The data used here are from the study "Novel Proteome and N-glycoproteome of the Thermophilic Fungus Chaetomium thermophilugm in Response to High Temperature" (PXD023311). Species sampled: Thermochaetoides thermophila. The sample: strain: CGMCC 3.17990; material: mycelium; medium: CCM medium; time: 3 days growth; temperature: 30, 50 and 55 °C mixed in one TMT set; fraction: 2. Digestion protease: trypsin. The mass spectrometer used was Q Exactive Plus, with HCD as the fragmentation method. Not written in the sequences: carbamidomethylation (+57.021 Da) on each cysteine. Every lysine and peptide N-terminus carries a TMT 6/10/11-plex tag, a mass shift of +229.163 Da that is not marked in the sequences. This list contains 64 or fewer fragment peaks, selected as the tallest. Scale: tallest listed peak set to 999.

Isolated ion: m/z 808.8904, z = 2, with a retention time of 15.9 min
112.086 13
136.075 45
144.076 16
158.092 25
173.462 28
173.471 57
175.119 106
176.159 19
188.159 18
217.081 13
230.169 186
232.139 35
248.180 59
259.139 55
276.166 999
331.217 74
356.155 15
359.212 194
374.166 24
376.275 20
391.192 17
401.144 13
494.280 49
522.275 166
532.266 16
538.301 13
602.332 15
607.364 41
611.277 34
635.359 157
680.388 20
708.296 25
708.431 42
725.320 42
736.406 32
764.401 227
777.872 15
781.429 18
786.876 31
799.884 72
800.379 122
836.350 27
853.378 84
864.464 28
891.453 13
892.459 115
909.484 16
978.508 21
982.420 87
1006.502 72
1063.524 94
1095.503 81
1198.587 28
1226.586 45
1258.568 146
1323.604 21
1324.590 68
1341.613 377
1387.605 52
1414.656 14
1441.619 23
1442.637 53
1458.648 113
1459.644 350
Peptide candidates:
1. EYLEQNGYDTR (firm, 99%)
Modified residues: only the fixed ones
Intensity explained: 79%
Protein match: Major facilitator superfamily (MFS) profile domain-containing protein (CTHT_0042430, G0SAI7)
Location: 485-495
Taxon: Chaetomium thermophilum
Residues the ladder does not order: none
Peak annotations: 276.166 = y2 | 1341.613 = b9 | 764.401 = b4 | 359.212 = b1 | 230.169 = whole tag | 522.275 = b2 | 635.359 = b3 | 1258.568 = y10 | 800.379 = p-17^2 | 892.459 = b5 | 175.119 = y1 | 1063.524 = b7 | 982.420 = y8 | 853.378 = y7 | 1095.503 = y9 | 331.217 = a1 | 1006.502 = b6 | 799.884 = p-18^2 | 1324.590 = b9-17 | 259.139 = y2-17 | 494.280 = a2 | 136.075 = imm(Y) | 1226.586 = b8 | 725.320 = y6 | 607.364 = a3 | 611.277 = y5 | 736.406 = a4 | 864.464 = a5 | 1198.587 = a8 | 836.350 = y7-17 | 158.092 = y1-17 | 708.296 = y6-17 | 374.166 = y3-17 | 978.508 = a6 | 1323.604 = b9-18 | 391.192 = y3 | 112.086 = imm(R-17) | 217.081 = int. DT